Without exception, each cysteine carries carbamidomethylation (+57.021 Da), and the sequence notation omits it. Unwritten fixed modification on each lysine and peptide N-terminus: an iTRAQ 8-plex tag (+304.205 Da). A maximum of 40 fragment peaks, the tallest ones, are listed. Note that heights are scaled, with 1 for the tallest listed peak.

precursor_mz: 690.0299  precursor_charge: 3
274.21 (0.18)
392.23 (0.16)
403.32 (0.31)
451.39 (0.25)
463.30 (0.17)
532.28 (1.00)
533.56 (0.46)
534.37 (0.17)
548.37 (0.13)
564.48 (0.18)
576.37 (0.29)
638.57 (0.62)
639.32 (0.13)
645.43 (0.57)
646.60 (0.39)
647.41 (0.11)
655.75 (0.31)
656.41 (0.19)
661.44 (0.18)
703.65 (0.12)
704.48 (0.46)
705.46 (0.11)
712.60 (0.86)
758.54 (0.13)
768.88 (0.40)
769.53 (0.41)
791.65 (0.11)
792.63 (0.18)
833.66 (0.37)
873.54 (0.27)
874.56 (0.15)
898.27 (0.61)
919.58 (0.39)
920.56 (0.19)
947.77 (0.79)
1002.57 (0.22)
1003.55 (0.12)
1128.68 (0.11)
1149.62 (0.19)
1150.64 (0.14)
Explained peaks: 274.21 [y2], 392.23 [b1], 403.32 [y3], 463.30 [b2], 532.28 [y4], 548.37 [a3], 576.37 [b3], 639.32 [y10++], 645.43 [y5], 655.75 [b9++], 703.65 [b10-H2O++], 704.48 [b4], 705.46 [b4 isotope], 712.60 [b10++], 758.54 [y6], 768.88 [b11++], 791.65 [b5], 833.66 [b12++], 873.54 [y7], 874.56 [y7 isotope], 898.27 [b13++], 919.58 [b6], 920.56 [b6 isotope], 947.77 [b14++], 1002.57 [y8], 1003.55 [y8 isotope], 1149.62 [y9], 1150.64 [y9 isotope]
Likeliest peptide: SALQSQFEDLLEEVR (0.99)
Chemical formula: C83[13C]7H146N23[15N]O31
Theoretical neutral mass: 2067.0791 Da
Precursor error: -5.4 ppm
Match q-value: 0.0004
Measured neutral mass: 2067.068 Da
Residues whose order the peaks leave open: none

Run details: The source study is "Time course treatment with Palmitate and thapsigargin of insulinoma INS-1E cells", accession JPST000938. The sample was obtained from Rattus rattus. Experimental condition: material: INS-1E insulinoma cells; strain: INS-1E. Digestion enzyme: trypsin. Recorded with CID fragmentation (instrument: LTQ Orbitrap Velos). Low-resolution MS/MS; allow 0.5 m/z on fragment masses.